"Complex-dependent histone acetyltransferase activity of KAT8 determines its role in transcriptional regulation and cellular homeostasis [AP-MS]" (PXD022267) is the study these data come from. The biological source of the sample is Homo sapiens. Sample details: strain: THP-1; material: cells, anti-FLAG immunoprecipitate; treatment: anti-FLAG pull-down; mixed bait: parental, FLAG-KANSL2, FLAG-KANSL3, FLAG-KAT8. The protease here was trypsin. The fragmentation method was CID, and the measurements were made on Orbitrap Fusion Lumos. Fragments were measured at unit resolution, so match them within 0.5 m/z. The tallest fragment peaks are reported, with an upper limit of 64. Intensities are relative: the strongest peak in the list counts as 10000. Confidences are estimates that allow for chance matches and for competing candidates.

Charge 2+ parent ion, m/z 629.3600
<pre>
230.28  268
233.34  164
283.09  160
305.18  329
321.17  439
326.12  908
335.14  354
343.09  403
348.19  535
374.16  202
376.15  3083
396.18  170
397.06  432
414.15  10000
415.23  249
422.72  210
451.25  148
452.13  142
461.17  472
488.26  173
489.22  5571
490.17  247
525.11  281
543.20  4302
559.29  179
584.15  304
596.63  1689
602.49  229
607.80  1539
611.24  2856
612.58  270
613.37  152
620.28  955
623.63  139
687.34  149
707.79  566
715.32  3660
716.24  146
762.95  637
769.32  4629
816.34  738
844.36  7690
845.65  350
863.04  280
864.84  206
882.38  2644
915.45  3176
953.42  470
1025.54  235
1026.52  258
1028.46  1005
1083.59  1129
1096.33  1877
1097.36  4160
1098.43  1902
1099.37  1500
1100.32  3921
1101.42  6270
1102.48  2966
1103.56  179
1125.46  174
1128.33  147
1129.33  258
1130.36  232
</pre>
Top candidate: [+304.2071]-ALPEEAPAR (secure)
Mods: a TMTpro tag on the N-terminus; Formula: C49[13C]7H93N13[15N]2O17; Calculated mass: 1256.7049 Da; Error: +0.4 ppm; Share of listed intensity explained: 58%; Bond coverage: 6 of 8; Species: Homo sapiens; Order not fixed by the main ion series: P3-E4, P7-A8
Ions assigned:
mz,ion
326.12,y3-NH3
343.09,y3
348.19,a1
376.15,b1
397.06,y4-NH3
414.15,y4
415.23,y4 M+1
461.17,a2
489.22,b2
490.17,b2 M+1
525.11,y5-H2O
543.20,y5
620.28,parent-H2O(2+)
715.32,b4
716.24,b4 M+1
769.32,y7
816.34,a5
844.36,b5
882.38,y8
915.45,b6
1083.59,b8